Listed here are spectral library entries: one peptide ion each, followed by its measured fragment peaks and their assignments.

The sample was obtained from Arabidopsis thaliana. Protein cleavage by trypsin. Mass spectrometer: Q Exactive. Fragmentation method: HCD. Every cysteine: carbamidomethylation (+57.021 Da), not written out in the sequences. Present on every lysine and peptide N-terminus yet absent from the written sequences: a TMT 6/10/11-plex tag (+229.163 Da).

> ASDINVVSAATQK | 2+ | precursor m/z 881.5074
173.4418 8
173.4606 20
188.1592 6
230.1698 75 intact tag
273.2119 11 a1
301.2073 22 b1
376.2749 36 y1
388.2397 11 b2
398.2584 8
461.2536 5
473.3276 71
495.3102 59
502.2652 5
503.2657 100 b3
504.3376 18 y2
588.3555 5 y3-NH3
605.3831 30 y3
609.3286 6
616.3470 20 b4
642.3313 13
642.8318 15
654.8829 19
655.3846 41
665.8718 27
666.3735 51
676.4167 21 y4
702.4007 6 a5
730.3925 57 b5
747.4569 21 y5
801.4656 17 a6
829.4623 53 b6
834.4868 54 y6
836.4342 52
837.4379 54
858.4131 29
859.4094 31
859.9993 8
872.5027 22 precursor-H2O++
873.0010 40 precursor-NH3++
928.5275 41 b7
933.5590 44 y7
1015.5590 18 b8
1032.6244 12 y8
1068.5830 8 b9-H2O
1086.5967 16 b9
1146.6648 20 y9
1157.6327 22 b10
1158.6567 9
1258.7000 8
1259.7485 24 y10
1308.7527 19
1309.7577 38
1330.7423 17
1331.7372 33
1357.7837 12
1374.7534 6
1461.8021 8 y12
1462.8007 9 y12 iso1
1533.8649 7
1587.8567 5
1603.8887 10
1604.8888 25
1606.8689 11
1607.8810 12
Estimated confidence: confident

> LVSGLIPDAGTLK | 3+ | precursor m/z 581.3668
110.0699 2
120.0794 2
159.0749 1 int(GT)
173.0697 2
173.4403 1
173.4590 5
185.0917 9 int(PD-CO)
187.1423 2
213.0648 1
213.0868 29 int(PD)
230.1130 1 int(AGT)
230.1699 10 intact tag
284.1237 15 int(PDA)
315.2096 2 y4-H2O++
315.2563 2 a1
341.1442 4 int(PDAG)
343.2530 10 b1
375.2716 2
376.2752 38 y1
424.1810 4
442.1888 2
442.3221 9 b2
447.7648 2
456.7691 8 y7-H2O++
465.7772 12 y7++
488.3547 1
489.3595 24 y2
529.3538 4 b3
537.2643 2
543.3151 4
556.3617 1
558.3779 1 a4
568.3596 3 b4-H2O
570.3791 3
571.3730 1
572.3934 1 y3-H2O
585.3711 2
586.3755 45 b4
590.4067 12 y3
606.8473 1
620.3942 9
629.4201 5 y4-H2O
647.4287 28 y4
670.4564 1
671.4656 26 a5
698.4637 4
699.4595 100 b5
699.5775 2
718.4647 22 y5
720.4588 2
784.5498 7 a6
789.4596 1
803.4239 1
811.5474 1
812.5443 46 b6
815.4732 6
833.4932 19 y6
835.4840 2
842.4730 1
912.5346 7 y7-H2O
929.5436 1
930.5440 27 y7
1024.6169 2 b8
1025.6075 1
Estimated confidence: confident